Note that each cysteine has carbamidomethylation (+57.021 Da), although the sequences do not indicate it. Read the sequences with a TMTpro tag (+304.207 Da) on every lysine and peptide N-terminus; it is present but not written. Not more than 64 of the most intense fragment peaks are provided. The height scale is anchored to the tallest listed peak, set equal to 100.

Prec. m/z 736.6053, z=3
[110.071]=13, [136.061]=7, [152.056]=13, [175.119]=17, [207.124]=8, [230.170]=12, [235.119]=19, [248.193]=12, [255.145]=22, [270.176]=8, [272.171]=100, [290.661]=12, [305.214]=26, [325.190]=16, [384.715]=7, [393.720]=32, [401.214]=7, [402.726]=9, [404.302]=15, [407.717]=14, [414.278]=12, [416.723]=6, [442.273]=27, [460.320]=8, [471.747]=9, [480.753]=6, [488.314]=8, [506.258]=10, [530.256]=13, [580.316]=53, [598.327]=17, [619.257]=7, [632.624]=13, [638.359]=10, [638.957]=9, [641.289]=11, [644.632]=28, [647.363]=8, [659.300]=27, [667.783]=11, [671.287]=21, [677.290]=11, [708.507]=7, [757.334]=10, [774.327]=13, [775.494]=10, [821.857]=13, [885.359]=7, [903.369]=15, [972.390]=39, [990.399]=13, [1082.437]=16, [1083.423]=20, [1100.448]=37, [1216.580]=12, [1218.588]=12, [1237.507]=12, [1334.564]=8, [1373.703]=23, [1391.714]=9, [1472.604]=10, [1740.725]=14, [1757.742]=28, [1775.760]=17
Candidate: HS(+79.97)S(+79.97)PHQS(+79.97)EDEEEPR, probability 98%
Modified residues: phosphorylation on S2, phosphorylation on S3 and phosphorylation on S7; Elemental formula: C74[13C]7H126N23[15N]2O41P3; Theoretical neutral mass: 2206.7931 Da; Precursor mass error: +0.4 ppm; Protein match: Glycogen [starch] synthase, muscle (Gys1, Q9Z1E4); Protein positions: 651-664; Protein's organism: Mus musculus; Residues whose order the peaks leave open: S2-S7
Identified fragments: imm. H 110.071; y1 175.119; y2-NH3 255.145; y2 272.171; cleaved tag 305.214; y3 401.214; a1 414.278; b1 442.273; y4 530.256; y10-H3PO4 2+ 619.257; y5-H2O 641.289; y5 659.300; y11-H3PO4 2+ 667.783; y6 774.327; y7-H2O 885.359; y7 903.369; y8-H3PO4 972.390; y9-H3PO4 1100.448; y10-H3PO4 1237.507; y11-H3PO4 1334.564

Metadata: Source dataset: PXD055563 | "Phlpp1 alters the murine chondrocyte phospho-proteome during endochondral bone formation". The analysed material came from Mus musculus. The protease used was trypsin. The instrument in this experiment was Orbitrap Fusion Lumos.